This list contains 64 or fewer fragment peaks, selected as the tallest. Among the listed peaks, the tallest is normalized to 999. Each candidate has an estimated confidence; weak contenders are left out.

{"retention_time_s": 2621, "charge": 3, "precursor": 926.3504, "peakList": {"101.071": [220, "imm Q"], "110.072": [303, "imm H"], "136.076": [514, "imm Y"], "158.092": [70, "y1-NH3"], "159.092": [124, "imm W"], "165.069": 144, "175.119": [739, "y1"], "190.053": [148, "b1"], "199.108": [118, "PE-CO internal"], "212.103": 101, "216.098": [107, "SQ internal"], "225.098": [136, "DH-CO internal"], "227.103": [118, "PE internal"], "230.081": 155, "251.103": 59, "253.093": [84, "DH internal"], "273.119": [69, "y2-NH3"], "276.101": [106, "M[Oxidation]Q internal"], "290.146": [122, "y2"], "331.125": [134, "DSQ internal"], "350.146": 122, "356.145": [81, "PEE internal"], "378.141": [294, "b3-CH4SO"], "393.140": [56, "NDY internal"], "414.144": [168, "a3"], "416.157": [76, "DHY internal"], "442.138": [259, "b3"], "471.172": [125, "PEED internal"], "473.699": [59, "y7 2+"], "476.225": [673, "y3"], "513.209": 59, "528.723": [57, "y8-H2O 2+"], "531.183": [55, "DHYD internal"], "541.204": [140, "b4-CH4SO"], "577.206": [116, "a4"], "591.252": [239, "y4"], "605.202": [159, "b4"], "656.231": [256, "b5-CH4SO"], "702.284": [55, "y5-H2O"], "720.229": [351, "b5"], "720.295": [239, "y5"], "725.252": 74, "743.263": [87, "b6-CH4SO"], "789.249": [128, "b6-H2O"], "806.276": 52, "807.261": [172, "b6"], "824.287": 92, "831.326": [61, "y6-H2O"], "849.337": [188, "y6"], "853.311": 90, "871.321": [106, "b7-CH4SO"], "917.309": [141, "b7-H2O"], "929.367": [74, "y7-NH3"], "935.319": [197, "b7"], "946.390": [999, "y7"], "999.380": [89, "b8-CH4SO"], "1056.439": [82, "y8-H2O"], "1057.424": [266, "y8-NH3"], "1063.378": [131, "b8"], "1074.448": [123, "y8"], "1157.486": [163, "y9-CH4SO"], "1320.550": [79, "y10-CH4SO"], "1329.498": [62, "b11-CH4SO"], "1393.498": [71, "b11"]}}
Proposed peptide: [Acetyl]-M[Oxidation]DHYDSQQTNDYM[Oxidation]QPEEDWDR (prob. 99%)
Calculated mass: 2776.0290 Da
Precursor error: +0.1 ppm
Explained intensity: 91%
Cleavages seen: 16 of 20
Source protein: Alpha-actinin-1 (ACTN1, P12814)
Position in protein: 1-21
Organism: Homo sapiens
Measured neutral mass: 2776.029 Da
Residues whose order the peaks leave open: D2-H3, T9-D11, Y12-M13

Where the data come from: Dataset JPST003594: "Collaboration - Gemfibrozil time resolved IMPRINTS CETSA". The analysed material came from Homo sapiens. The sample: strain: PC3; fraction: 8. Proteins were proteolysed with trypsin. How were the spectra acquired? On Q Exactive, using HCD.